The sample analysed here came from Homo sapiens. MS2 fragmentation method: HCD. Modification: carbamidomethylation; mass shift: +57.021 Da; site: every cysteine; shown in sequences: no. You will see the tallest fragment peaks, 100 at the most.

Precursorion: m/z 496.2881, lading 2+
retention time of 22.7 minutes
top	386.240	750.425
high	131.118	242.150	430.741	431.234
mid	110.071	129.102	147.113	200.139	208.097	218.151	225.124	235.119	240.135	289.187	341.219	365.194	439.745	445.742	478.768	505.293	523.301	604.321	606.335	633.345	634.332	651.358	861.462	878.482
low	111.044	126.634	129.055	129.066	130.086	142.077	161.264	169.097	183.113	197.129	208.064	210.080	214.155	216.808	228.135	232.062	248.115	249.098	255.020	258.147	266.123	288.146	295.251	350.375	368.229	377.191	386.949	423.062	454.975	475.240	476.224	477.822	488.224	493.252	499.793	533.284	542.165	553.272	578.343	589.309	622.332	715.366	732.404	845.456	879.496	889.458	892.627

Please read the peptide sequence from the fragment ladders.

Charge 2+ and m/z 496.2881 put the neutral mass of the precursor at 990.562 Da.

With water plus a proton (19.018) as the starting point, the y ladder from the C-terminus reads:
y1 147.113: +128.095 = K
y2 218.151: +71.038 = A
y3 289.187: +71.036 = A
y4 386.240: +97.053 = P
y5 523.301: +137.061 = H
y6 651.358: +128.057 = Q
y7 750.425: +99.067 = V
y8 878.482: +128.057 = Q
MH+ minus the last y ion: 113.09 = L/I

Reading from the N-terminal end, the b series starts at a proton (1.007):
b2 242.150: +241.143 = a gap that fits L/I + Q (order open)
b3 341.219: +99.069 = V
b5 606.335: +265.116 = a gap that fits H + Q (order open)
b(n) 845.456: +239.121 = an unread stretch
Step from the last b ion to MH+ less water: 128.10 = K

IQVQHPAAK, calculated mass 990.561 Da, is the peptide that was matched. The ladders do not distinguish L from I.

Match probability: 99%
Peak labels: 147.113 y1, 218.151 y2, 289.187 y3, 386.240 y4, 523.301 y5, 651.358 y6, 750.425 y7, 878.482 y8, 439.745 y8(2+), 242.150 b2, 341.219 b3, 606.335 b5, 845.456 b8, 129.102 y1-18, 130.086 y1-17, 200.139 y2-18, 368.229 y4-18, 634.332 y6-17, 861.462 y8-17, 431.234 y8-17(2+), 225.124 b2-17, 589.309 b5-17, 214.155 a2, 578.343 a5, 169.097 int. PA, 228.135 int. QV, 235.119 int. HP, 240.135 int. PAA, 266.123 int. QH, 365.194 int. VQH, 377.191 int. HPAA, 493.252 int. QVQH, 110.071 imm(H)